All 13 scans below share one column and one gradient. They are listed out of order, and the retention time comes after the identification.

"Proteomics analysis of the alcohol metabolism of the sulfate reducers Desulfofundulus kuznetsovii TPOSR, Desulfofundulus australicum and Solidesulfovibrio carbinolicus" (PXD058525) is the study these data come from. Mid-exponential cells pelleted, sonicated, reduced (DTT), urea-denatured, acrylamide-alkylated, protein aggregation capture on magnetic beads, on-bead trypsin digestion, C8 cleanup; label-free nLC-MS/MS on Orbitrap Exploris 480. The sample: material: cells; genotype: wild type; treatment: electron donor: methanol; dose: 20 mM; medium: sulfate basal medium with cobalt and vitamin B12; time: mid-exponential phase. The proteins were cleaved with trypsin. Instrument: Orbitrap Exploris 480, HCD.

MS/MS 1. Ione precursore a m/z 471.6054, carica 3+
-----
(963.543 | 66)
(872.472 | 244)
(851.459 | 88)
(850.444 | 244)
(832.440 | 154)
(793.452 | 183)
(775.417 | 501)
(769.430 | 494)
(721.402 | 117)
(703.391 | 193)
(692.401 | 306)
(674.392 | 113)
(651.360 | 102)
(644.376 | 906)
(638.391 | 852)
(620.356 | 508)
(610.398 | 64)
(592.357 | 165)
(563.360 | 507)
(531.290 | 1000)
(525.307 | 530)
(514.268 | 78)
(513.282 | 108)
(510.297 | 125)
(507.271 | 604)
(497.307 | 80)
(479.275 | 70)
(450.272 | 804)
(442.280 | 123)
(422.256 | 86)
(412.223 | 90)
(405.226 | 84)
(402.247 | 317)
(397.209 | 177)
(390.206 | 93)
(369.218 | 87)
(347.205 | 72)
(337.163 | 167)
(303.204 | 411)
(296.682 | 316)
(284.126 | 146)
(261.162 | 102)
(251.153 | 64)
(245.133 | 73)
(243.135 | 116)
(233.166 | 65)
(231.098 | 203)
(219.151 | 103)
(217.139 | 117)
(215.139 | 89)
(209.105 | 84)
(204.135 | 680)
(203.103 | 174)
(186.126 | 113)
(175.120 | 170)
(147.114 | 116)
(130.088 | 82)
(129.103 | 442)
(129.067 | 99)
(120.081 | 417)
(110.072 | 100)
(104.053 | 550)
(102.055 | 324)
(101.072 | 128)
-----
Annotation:
101.072  a2
102.055  E immonium
110.072  H immonium
120.081  F immonium
129.067  b2
129.103  y1-H2O
130.088  y1-NH3
147.114  y1
186.126  y2-H2O
204.135  y2
245.133  b6-H2O^2
303.204  y3
337.163  b4
390.206  internal-EIF
450.272  y4
479.275  a6
507.271  b6
563.360  y5
592.357  a7
620.356  b7
674.392  y6-H2O
692.401  y6
703.391  b8-H2O
721.402  b8
793.452  y7
832.440  b9-H2O
850.444  b9
963.543  b10
Top hit: GAAHLGITEIFVGK (confidence 99%)
Elution time: 31.0 minutes

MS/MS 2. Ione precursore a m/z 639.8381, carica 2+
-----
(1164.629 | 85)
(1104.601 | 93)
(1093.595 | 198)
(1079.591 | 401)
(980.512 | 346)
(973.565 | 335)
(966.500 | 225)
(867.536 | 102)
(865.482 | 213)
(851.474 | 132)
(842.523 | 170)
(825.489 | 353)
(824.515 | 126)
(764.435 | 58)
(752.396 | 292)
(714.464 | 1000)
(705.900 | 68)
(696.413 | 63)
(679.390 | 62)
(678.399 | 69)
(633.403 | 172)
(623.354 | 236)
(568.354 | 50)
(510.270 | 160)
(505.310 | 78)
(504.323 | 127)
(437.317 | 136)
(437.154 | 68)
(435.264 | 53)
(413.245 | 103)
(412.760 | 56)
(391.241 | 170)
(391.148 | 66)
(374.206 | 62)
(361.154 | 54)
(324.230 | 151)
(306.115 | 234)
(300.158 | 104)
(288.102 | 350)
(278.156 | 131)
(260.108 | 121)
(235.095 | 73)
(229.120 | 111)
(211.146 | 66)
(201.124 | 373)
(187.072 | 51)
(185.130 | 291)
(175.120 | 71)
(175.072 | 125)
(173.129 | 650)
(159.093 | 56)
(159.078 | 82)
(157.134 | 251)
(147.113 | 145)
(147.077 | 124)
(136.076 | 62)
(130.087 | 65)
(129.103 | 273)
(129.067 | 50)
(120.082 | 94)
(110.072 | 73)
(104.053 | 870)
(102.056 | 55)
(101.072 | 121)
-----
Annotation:
101.072  Q immonium
104.053  M immonium
129.103  y1-H2O
130.087  y1-NH3
147.077  a2
147.113  y1
175.072  b2
211.146  internal-PL
260.108  internal-MQ
278.156  y2
288.102  b3-H2O
306.115  b3
324.230  internal-PLL
391.148  internal-MMQ
391.241  y3
437.154  b4
437.317  internal-PLLL
504.323  y4
568.354  internal-PLLLM
714.464  y6
825.489  y7-NH3
842.523  y7
973.565  y8
1104.601  y9
Top hit: SSMMQPLLLMK (confidence 99%)
Further peaks fit a co-eluting peptide: LALDLEIATYR [z=2] - y1 175.120, b2 185.130, b4 413.245, y4 510.270, y5 623.354, y6 752.396, y7 865.482, y8 980.512, y9 1093.595, y10 1164.629
Elution time: 37.1 minutes

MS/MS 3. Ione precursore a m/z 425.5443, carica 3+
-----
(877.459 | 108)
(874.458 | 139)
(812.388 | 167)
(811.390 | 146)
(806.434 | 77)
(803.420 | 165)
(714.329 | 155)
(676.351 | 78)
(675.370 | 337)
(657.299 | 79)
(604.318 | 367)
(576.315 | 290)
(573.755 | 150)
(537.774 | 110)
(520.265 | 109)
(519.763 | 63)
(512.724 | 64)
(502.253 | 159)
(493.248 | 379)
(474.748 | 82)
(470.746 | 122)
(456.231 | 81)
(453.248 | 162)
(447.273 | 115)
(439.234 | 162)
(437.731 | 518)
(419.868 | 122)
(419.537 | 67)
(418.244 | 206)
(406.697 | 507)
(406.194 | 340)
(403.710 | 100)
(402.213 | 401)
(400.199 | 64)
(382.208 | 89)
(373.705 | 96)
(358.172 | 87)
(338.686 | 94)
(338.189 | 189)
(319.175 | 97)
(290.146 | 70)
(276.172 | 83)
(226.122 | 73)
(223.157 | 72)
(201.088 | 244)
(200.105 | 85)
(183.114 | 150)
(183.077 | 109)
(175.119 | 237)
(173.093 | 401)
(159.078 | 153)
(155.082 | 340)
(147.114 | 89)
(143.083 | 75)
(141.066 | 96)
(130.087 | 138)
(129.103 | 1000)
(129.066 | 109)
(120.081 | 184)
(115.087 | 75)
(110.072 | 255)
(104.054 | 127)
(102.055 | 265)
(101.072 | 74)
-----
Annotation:
101.072  internal-AG-CO
102.055  a1
115.087  internal-AA-CO
129.066  internal-AG
143.083  internal-AA
173.093  a2
175.119  y1
183.077  b2-H2O
200.105  internal-AGA
201.088  b2
290.146  y2
338.189  y5^2
373.705  y6^2
402.213  y7^2
418.244  y3
419.537  precursor-H2O^3
419.868  precursor-NH3^3
437.731  y8^2
493.248  b10^2
502.253  y9^2
537.774  y10^2
604.318  y4
675.370  y5
803.420  y7
874.458  y8
Top hit: EAAEAGAAWKDR (confidence 99%)
Elution time: 13.4 minutes

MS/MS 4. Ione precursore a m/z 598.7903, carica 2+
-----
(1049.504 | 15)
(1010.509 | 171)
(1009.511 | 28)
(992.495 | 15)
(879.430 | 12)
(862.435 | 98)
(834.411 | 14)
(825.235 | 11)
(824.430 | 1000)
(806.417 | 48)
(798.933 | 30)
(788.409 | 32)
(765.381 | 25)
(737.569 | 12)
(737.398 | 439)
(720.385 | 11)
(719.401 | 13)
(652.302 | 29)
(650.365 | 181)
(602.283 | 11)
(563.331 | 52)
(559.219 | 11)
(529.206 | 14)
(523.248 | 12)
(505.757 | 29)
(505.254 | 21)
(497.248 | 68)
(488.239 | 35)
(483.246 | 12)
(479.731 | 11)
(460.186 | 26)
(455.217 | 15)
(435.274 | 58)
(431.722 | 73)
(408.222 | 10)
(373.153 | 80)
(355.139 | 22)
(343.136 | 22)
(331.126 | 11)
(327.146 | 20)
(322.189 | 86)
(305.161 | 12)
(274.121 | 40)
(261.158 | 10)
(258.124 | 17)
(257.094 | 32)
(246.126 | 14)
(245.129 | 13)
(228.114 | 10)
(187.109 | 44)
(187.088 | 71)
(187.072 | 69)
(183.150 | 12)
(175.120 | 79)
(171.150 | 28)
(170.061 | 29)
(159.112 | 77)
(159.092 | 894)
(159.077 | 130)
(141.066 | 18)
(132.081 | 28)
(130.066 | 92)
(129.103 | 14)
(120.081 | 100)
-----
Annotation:
120.081  F immonium
159.077  a2
159.092  W immonium
175.120  y1
187.072  b2
246.126  internal-WS-CO
258.124  internal-AW
274.121  internal-WS
305.161  y2-NH3
322.189  y2
355.139  b3-H2O
373.153  b3
435.274  y3
460.186  b4
497.248  y8-NH3^2
505.757  y8^2
529.206  b5-H2O
563.331  y4
650.365  y5
737.398  y6
806.417  y7-H2O
824.430  y7
992.495  y8-H2O
1010.509  y8
Top hit: DAWSSSQLFR (confidence 99%)
Further peaks fit a co-eluting peptide: SVFPIEDFNK [z=2] - b2 187.109, y2 261.158, y5 652.302, y6 765.381, y7 862.435, b9 1049.504
Elution time: 32.5 minutes

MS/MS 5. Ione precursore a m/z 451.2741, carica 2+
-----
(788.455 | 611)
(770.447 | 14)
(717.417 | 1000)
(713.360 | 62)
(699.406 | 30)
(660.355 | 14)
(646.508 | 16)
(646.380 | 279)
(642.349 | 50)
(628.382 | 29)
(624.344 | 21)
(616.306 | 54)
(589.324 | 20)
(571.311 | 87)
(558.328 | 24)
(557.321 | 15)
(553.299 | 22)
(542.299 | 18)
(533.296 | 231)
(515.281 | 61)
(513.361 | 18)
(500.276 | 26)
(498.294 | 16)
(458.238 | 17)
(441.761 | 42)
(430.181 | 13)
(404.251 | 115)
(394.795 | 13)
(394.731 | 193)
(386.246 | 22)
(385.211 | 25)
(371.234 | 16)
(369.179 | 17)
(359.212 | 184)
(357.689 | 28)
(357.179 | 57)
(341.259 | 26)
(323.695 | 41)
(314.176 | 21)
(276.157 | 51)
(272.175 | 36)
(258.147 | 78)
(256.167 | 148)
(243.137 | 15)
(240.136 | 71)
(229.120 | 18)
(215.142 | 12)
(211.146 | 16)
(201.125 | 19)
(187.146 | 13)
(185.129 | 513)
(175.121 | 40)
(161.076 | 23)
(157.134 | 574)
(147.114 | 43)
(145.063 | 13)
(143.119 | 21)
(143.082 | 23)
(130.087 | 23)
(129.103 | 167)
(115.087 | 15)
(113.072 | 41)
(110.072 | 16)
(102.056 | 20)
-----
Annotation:
102.056  E immonium
115.087  internal-AA-CO
129.103  y1-H2O
130.087  y1-NH3
143.082  internal-AA
147.114  y1
157.134  a2
185.129  b2
243.137  internal-LE
256.167  b3
258.147  y2-H2O
276.157  y2
323.695  y5^2
359.212  y6^2
385.211  internal-AALE
386.246  y3-H2O
394.731  y7^2
404.251  y3
498.294  b5
500.276  internal-LEKE
515.281  y4-H2O
533.296  y4
646.380  y5
699.406  y6-H2O
717.417  y6
770.447  y7-H2O
788.455  y7
Top hit: LAALEKEK (confidence 99%)
Elution time: 10.2 minutes

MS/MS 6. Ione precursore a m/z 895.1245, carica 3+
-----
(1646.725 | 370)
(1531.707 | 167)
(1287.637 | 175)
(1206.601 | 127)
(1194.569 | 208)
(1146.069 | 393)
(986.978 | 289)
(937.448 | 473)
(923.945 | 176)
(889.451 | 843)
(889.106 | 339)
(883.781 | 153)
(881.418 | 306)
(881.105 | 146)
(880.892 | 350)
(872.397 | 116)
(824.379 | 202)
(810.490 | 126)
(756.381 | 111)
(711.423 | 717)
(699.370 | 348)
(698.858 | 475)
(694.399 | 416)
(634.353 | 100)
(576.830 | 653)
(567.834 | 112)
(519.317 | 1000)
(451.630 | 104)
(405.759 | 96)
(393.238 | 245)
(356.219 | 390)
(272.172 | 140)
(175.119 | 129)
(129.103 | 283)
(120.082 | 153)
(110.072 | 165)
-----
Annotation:
110.072  H immonium
120.082  F immonium
175.119  y1
272.172  y2
356.219  y6^2
393.238  b3
405.759  y7^2
519.317  y9^2
567.834  y10-H2O^2
576.830  y10^2
634.353  y11^2
694.399  y6-NH3
698.858  y12^2
711.423  y6
756.381  y13^2
810.490  y7
880.892  b15^2
889.106  precursor-H2O^3
889.451  precursor-NH3^3
937.448  b16^2
986.978  b17^2
1146.069  y20^2
1206.601  b21^2
1287.637  b11
1531.707  b13
1646.725  b14
Top hit: HVRPMALGYFDEDDNLVPVSRPR (confidence 99%)
Elution time: 28.8 minutes

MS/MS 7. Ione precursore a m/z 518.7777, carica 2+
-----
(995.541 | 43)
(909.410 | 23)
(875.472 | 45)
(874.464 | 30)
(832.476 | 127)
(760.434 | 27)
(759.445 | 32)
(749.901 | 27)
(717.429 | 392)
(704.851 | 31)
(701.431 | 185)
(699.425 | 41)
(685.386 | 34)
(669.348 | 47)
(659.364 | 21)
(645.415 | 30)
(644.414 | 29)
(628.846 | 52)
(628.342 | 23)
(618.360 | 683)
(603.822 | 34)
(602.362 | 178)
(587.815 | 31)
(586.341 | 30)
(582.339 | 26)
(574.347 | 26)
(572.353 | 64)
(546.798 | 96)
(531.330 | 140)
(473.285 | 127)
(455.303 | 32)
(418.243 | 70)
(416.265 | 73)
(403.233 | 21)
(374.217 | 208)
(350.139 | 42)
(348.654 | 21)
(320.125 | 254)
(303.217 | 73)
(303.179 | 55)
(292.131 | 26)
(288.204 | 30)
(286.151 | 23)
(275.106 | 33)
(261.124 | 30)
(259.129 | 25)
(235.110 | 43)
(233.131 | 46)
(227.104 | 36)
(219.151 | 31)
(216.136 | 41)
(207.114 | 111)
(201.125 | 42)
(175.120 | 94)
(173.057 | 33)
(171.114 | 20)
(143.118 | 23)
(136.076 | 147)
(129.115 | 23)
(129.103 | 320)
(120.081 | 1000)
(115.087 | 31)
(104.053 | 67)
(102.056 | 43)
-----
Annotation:
120.081  F immonium
129.115  R immonium
173.057  b2
175.120  y1
201.125  internal-VT
286.151  y3-NH3
292.131  a3
303.179  y3
320.125  b3
416.265  y4
618.360  y6
699.425  y7-H2O
717.429  y7
Top hit: DGFVTTLAGR (confidence 99%)
Further peaks fit a co-eluting peptide: SKYADLDDLLDRK [z=3] - b2 216.136, y2 303.217, y3 418.243, y4 531.330, y5 644.414, y7 874.464
Elution time: 27.3 minutes

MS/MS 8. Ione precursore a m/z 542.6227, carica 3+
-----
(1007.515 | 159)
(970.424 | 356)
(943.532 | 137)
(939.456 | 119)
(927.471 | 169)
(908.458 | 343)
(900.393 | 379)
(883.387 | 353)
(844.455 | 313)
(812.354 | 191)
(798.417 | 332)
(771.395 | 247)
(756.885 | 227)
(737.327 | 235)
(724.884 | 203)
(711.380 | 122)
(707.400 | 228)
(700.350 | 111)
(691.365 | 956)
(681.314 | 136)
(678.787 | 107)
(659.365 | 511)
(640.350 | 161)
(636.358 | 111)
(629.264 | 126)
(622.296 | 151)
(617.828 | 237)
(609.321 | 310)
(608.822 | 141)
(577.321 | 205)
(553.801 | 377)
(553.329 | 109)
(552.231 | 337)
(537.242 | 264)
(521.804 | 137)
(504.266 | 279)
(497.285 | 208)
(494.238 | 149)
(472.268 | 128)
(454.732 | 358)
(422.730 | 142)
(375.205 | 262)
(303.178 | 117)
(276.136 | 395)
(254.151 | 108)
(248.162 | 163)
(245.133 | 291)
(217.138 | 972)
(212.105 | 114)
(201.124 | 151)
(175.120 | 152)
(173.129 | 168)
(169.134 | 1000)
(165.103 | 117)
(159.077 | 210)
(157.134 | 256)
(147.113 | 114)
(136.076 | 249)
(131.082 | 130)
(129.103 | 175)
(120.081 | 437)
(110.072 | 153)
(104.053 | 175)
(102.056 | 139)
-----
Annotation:
104.053  M immonium
110.072  H immonium
120.081  F immonium
175.120  y1
217.138  a2
245.133  b2
303.178  y3
375.205  internal-FQV
422.730  y8-CH4SO^2
454.732  y8^2
472.268  y9-CH4SO^2
504.266  y9^2
521.804  y10-CH4SO^2
553.329  y5
553.801  y10^2
609.321  y11-NH3^2
617.828  y11^2
636.358  y6-CH4SO
659.365  y12-CH4SO^2
691.365  y12^2
707.400  y7-CH4SO
724.884  y13-CH4SO^2
756.885  y13^2
771.395  y7
844.455  y8-CH4SO
908.458  y8
943.532  y9-CH4SO
1007.515  y9
Top hit: LMFQVVHAM(+15.99)HLAGR (confidence 99%)
Elution time: 23.4 minutes

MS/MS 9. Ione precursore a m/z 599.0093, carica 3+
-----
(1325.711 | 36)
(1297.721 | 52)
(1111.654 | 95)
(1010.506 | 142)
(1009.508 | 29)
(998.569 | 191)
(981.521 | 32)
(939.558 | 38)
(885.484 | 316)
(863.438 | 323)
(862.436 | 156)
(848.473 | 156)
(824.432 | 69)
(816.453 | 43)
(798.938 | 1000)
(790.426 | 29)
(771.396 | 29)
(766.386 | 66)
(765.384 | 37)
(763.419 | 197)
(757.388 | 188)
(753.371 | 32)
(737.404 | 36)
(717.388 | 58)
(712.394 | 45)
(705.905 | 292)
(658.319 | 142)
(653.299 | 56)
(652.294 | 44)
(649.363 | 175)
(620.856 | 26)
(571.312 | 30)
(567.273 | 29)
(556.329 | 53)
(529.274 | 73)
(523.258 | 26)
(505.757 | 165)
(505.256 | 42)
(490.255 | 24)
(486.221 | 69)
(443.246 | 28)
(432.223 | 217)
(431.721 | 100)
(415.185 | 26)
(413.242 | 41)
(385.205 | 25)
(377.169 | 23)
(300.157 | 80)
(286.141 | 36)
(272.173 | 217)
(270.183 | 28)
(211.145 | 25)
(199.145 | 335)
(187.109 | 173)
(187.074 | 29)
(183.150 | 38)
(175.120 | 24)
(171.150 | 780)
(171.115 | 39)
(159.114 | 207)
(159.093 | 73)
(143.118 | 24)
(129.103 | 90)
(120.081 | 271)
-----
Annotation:
143.118  internal-VA-CO
171.115  internal-VA
171.150  a2
175.120  y1
187.074  internal-AD
199.145  b2
270.183  b3
272.173  y2
286.141  internal-VAD
300.157  internal-ADL
413.242  internal-LGEL
415.185  internal-DLGE
443.246  y7^2
486.221  internal-VEQE
529.274  y4
556.329  y9^2
620.856  y10^2
649.363  y11^2
658.319  y5
705.905  y12^2
757.388  y6
763.419  y13^2
790.426  y14-NH3^2
798.938  y14^2
848.473  y15^2
885.484  y7
998.569  y8
1111.654  y9
1297.721  y11
Top hit: VVADLGELIKVEQEPR (confidence 99%)
Further peaks fit a co-eluting peptide: SVFPIEDFNK [z=2] - b2 187.109, y4 523.258, y5 652.294, y6 765.384, y7 862.436, y8 1009.508
Elution time: 32.5 minutes

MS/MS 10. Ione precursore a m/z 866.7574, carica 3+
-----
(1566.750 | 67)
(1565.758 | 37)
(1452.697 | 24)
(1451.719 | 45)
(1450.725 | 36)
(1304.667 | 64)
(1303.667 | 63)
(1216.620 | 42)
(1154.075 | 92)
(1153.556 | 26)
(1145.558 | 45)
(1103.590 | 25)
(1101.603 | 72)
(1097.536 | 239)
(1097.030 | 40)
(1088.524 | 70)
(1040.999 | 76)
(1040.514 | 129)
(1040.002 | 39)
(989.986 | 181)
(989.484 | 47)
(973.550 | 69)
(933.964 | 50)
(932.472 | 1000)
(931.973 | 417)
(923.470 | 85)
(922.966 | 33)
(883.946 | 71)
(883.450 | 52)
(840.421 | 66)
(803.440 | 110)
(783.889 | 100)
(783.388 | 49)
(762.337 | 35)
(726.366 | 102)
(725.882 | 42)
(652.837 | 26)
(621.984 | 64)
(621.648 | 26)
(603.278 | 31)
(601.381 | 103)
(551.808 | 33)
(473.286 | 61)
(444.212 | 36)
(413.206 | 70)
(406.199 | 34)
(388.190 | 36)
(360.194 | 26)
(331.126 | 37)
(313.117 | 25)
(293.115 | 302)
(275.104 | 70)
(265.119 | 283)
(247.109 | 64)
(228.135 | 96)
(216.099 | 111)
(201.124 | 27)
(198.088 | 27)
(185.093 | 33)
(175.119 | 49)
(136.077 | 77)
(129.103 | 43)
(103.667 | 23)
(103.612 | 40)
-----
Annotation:
136.077  Y immonium
175.119  y1
185.093  internal-PS
198.088  internal-NT-H2O
201.124  internal-SI
216.099  internal-NT
228.135  internal-IN
265.119  a2
275.104  b2-H2O
293.115  b2
313.117  internal-NTD-H2O
331.126  internal-NTD
388.190  b3-H2O
406.199  b3
413.206  internal-DPSI
444.212  internal-INTD
473.286  y4
601.381  y5
603.278  b5-H2O
725.882  y13^2
783.388  y14^2
803.440  y7
883.450  y16^2
883.946  y16^2 iso1
922.966  y17-H2O^2
923.470  y17-NH3^2
931.973  y17^2
973.550  y9
989.484  y18^2
1040.002  y19^2
1088.524  y20-NH3^2
1097.030  y20^2
1101.603  y10
1153.556  y21^2
1216.620  y11
1303.667  y12
1304.667  y12 iso1
1450.725  y13
1451.719  y13 iso1
1565.758  y14
1566.750  y14 iso1
Top hit: EYINTDPSIDFSDQGISDKGLQR (confidence 99%)
Elution time: 29.9 minutes

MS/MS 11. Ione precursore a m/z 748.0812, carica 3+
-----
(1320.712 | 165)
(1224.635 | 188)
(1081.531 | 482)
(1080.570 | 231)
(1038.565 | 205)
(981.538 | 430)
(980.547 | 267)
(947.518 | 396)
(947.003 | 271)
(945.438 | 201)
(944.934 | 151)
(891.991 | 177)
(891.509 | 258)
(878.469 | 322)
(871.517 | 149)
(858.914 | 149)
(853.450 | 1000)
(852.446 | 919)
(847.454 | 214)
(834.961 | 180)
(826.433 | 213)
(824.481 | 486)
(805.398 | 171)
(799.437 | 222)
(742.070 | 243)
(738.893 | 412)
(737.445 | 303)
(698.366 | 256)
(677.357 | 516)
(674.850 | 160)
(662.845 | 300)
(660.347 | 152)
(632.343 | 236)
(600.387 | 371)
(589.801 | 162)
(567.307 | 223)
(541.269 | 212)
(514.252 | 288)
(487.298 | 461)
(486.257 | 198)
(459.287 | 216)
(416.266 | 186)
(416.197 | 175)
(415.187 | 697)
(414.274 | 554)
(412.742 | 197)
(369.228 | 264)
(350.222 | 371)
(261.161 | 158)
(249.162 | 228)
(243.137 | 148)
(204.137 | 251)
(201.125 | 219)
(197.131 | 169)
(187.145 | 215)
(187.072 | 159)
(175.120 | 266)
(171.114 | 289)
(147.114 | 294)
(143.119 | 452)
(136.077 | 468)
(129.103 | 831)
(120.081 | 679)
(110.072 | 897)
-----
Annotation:
110.072  H immonium
120.081  F immonium
175.120  y1
350.222  b3
369.228  y7^2
412.742  y8^2
416.266  y4
487.298  y5
567.307  b10^2
600.387  y6
660.347  b12^2
677.357  y13-H2O^2
737.445  y7
742.070  precursor-H2O^3
799.437  y15^2
824.481  y8
871.517  b8
878.469  b16^2
947.003  y18^2
1038.565  y10
1224.635  y12
Top hit: VLHHGTLLFDADVSHLAGALR (confidence 99%)
Elution time: 32.0 minutes

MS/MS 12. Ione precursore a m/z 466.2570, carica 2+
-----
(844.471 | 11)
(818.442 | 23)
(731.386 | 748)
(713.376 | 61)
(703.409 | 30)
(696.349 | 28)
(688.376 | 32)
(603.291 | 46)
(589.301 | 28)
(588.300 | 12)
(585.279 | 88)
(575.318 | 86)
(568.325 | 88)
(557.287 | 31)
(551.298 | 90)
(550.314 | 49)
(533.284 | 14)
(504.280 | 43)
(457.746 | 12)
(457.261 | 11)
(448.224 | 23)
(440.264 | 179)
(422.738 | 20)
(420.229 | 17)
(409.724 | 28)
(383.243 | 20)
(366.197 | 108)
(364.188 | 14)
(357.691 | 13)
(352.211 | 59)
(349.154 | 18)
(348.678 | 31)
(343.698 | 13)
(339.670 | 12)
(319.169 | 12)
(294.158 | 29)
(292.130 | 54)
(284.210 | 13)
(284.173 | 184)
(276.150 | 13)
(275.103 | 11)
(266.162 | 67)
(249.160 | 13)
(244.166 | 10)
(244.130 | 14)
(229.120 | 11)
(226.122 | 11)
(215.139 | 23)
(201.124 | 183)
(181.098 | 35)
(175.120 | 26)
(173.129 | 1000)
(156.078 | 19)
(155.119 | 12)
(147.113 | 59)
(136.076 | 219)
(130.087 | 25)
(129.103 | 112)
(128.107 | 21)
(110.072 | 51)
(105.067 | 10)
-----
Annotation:
110.072  H immonium
129.103  y1-H2O
130.087  y1-NH3
136.076  Y immonium
147.113  y1
173.129  a2
201.124  b2
266.162  y2-H2O
276.150  y5-NH3^2
284.173  y2
292.130  internal-YQ
294.158  internal-GVH
349.154  internal-YQG
364.188  b3
366.197  y6^2
383.243  y3
422.738  y7^2
440.264  y4
448.224  internal-YQGV
457.746  precursor-NH3^2
551.298  y5-NH3
568.325  y5
731.386  y6
844.471  y7
Top hit: SIYQGVHK (confidence 99%)
Elution time: 11.0 minutes

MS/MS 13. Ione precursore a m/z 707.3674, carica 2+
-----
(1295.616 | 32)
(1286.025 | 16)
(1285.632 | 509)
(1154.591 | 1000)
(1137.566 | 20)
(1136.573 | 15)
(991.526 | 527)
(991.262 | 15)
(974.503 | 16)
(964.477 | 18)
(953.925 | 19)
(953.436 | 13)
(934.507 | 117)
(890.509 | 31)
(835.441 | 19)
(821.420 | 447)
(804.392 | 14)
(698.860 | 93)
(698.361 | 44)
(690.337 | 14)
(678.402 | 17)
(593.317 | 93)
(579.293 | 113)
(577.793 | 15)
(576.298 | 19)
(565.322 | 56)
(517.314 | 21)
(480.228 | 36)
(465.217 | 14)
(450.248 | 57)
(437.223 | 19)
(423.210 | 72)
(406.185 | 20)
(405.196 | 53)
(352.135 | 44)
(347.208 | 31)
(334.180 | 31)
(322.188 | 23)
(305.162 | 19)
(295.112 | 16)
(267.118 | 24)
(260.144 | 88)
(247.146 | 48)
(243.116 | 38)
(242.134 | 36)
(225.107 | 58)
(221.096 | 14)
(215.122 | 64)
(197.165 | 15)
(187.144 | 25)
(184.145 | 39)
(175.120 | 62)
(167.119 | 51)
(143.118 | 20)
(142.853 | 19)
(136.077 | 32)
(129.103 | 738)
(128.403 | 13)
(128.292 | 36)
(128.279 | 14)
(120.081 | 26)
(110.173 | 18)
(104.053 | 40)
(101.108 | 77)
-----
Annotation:
101.108  a1
104.053  M immonium
120.081  F immonium
136.077  Y immonium
175.120  y1
221.096  internal-YG
242.134  b2-H2O
243.116  b2-NH3
260.144  b2
267.118  internal-MY-CO
295.112  internal-MY
305.162  y2-NH3
322.188  y2
334.180  internal-YGI
352.135  internal-MYG
405.196  b3-H2O
406.185  b3-NH3
423.210  b3
450.248  y3
465.217  internal-MYGI
480.228  b4
565.322  a5
577.793  y9^2
579.293  y4
593.317  b5
698.361  precursor-H2O^2
698.860  precursor-NH3^2
804.392  y6-NH3
821.420  y6
835.441  b7
934.507  y7
964.477  b8
974.503  y8-NH3
991.526  y8
1136.573  y9-H2O
1137.566  y9-NH3
1154.591  y9
1285.632  y10
Top hit: KMYGILEEQFR (confidence 99%)
Elution time: 28.1 minutes